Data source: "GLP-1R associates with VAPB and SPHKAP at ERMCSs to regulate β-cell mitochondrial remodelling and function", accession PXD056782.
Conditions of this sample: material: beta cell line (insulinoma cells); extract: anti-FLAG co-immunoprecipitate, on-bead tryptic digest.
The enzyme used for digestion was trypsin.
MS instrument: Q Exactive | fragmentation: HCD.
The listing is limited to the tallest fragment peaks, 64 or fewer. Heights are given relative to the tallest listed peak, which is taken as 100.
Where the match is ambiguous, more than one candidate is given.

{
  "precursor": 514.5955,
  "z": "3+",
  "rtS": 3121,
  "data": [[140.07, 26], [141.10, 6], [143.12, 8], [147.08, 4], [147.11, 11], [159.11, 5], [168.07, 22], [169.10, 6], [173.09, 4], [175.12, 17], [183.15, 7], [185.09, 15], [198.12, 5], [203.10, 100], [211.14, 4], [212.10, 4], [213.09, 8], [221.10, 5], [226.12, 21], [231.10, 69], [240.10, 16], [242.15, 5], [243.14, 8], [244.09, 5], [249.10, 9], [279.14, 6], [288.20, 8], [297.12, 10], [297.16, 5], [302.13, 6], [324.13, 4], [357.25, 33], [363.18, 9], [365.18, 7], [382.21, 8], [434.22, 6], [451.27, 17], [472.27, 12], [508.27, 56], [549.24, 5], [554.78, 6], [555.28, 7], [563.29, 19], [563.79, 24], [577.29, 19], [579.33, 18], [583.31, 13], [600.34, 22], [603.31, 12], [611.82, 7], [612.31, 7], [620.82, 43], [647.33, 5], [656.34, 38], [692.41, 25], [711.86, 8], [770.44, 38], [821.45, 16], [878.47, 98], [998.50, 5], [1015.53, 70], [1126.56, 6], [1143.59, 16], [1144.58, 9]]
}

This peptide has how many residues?
The peptide is 13 residues long.

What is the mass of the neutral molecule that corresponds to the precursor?
Neutral mass: 1540.765 Da; formula: (m/z − 1.00728) × 3.

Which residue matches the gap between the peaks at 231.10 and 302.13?
With a residue mass of 71.04, alanine (A) matches the gap of 71.03.

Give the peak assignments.
y1 +R = 175.12, y2 +L = 288.20, y3 +Y = 451.27, y4 +Q = 579.33, y5 +L = 692.41, y6 +E = 821.45, y7 +G = 878.47, y8 +H = 1015.53, y8²⁺ = 508.27, y9 +Q = 1143.59, y10²⁺ +P = 620.82, y11²⁺ +A = 656.34, b2 +TE = 231.10, b3 +A = 302.13, y8-NH3 = 998.50, y9-NH3 = 1126.56, y9-H2O²⁺ = 563.29, y9-NH3²⁺ = 563.79, y10-H2O²⁺ = 611.82, y10-NH3²⁺ = 612.31, y11-H2O²⁺ = 647.33, y12-H2O²⁺ = 711.86, b2-H2O = 213.09, a2 = 203.10, AP-CO internal = 141.10, AP internal = 169.10, PQ-CO internal = 198.12, PQ internal = 226.12, LQ internal = 242.15, APQ internal = 297.16, HGE internal = 324.13, PQH internal = 363.18, PQHGE internal = 549.24

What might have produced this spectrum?
#1 TEAPQHGELQYLR: almost certain

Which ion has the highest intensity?
That peak, m/z 203.10, is a2: the first 2 residues (TE), charge 1+, minus CO.

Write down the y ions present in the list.
y1, y2, y3, y4, y5, y6, y7, y8, y9, y10 and y11.

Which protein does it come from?
Thymidylate synthase (Tyms, P45352), residues 17 to 29.